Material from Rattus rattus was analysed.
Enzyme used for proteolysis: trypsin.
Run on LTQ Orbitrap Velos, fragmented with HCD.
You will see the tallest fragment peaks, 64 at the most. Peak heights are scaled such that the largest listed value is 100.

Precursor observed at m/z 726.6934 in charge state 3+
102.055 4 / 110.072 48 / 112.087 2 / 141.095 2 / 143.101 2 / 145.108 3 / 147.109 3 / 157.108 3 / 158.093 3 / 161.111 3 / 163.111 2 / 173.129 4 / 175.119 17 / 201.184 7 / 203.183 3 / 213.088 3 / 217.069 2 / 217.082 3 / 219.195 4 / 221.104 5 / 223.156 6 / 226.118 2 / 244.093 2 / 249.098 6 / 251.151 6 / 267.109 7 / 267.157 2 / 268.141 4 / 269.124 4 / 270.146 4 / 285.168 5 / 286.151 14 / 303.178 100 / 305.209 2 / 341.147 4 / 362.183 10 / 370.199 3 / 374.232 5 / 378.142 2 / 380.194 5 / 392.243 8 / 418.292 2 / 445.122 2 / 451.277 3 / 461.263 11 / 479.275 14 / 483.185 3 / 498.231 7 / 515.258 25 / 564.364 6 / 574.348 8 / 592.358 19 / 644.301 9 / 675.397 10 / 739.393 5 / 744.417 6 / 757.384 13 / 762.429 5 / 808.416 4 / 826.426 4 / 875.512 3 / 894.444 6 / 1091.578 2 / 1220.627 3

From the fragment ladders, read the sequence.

The precursor m/z of 726.6934 at charge 3+ translates to a neutral mass of 2177.058 Da.

In the y series, reading runs from the C-terminus and begins at water plus a proton (19.018):
y1 175.119: +156.101 = R
y2 303.178: +128.059 = Q
y4 515.258: +212.080 = a gap (could be D + P, in either order)
y5 644.301: +129.043 = E
y6 757.384: +113.083 = L/I
y7 894.444: +137.060 = H
From the end of the y ladder to the whole peptide (MH+): 1283.62 = a gap, not read here

Reading the b ions from the N-terminus, with a proton (1.007) as the start:
b1 392.243: +391.236 = S with the terminal +304.21
b2 479.275: +87.032 = S
b3 592.358: +113.083 = L/I
b4 739.393: +147.035 = M(+15.99)
b5 826.426: +87.033 = S

Between the cleavages of b 826.426 and y 894.444, by the precursor mass: 458.20 = a gap, not read here

Partial sequence: (+304.21)-SSLM(+15.99)S<gap 458.20>HLE<gap 212.080>QR. L stands for leucine or isoleucine, which have the same mass.

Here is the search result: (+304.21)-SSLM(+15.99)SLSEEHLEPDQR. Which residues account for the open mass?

458.20: LSEE, 458.201 by calculation
212.080: PD, 212.080 by calculation
Calculated mass 2177.058 Da; observed 2177.058 Da.

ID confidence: 0.99
Peak annotations: immonium E = 102.055 | immonium H = 110.072 | immonium R-NH3 = 112.087 | y1-H2O+ = 157.108 | y1-NH3+ = 158.093 | y1+ = 175.119 | int PD = 213.088 | int SE = 217.082 | int HL-CO = 223.156 | int DQ = 244.093 | int EH-H2O = 249.098 | int HL = 251.151 | int EH = 267.109 | y2-H2O+ = 285.168 | y2-NH3+ = 286.151 | y2+ = 303.178 | tag ion = 305.209 | int PDQ = 341.147 | int EHL-H2O = 362.183 | int EHL = 380.194 | b1+ = 392.243 | a2+ = 451.277 | b2-H2O+ = 461.263 | b2+ = 479.275 | int SEEH = 483.185 | y4-NH3+ = 498.231 | y4+ = 515.258 | a3+ = 564.364 | b3-H2O+ = 574.348 | b3+ = 592.358 | y5+ = 644.301 | b4-CH4SO+ = 675.397 | b4+ = 739.393 | y6+ = 757.384 | b5-CH4SO+ = 762.429 | b5-H2O+ = 808.416 | b5+ = 826.426 | b6-CH4SO+ = 875.512 | y7+ = 894.444 | b8-CH4SO+ = 1091.578 | b9-CH4SO+ = 1220.627